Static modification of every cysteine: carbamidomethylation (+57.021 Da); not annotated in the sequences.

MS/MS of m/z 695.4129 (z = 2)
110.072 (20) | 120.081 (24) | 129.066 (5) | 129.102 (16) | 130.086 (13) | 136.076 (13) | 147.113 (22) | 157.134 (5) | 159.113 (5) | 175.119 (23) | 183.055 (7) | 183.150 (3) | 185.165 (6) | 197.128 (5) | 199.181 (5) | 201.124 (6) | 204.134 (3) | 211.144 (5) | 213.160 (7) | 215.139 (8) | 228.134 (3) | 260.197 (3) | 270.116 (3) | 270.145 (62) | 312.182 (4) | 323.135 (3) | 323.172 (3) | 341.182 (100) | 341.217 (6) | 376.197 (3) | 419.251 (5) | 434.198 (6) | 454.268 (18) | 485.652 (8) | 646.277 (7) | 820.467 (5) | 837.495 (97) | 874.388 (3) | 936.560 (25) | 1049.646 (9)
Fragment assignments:
175.119: y1
837.495: y7
419.251: y7²⁺
936.560: y8
1049.646: y9
270.145: b2
341.182: b3
454.268: b4
820.467: y7-NH3
323.172: b3-H2O
185.165: LV-CO internal
197.128: VP internal
213.160: LV internal
215.139: TI internal
110.072: immonium H
Proposed peptides: {"[Formyl]-IQALVPTILTHR": "90%"}
Formula: C63H108N18O17 | Calculated mass: 1388.8140 Da | Explained intensity: 69% | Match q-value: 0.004 | Precursor neutral mass: 1388.811 Da

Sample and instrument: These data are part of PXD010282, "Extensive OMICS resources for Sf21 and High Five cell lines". Organisms in this study: Spodoptera frugiperda and Trichoplusia ni. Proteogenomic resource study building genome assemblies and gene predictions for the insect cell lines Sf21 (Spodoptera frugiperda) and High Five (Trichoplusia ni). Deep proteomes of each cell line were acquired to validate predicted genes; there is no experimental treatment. Experimental condition: strain: Sf21; material: cells; extract: tryptic peptides, high pH reversed-phase prefractionated; method: MaxQuant Andromeda peak list, HCD FTMS. The digest was prepared with trypsin. Fragments with a clear isotope pattern were recalculated as singly charged ions.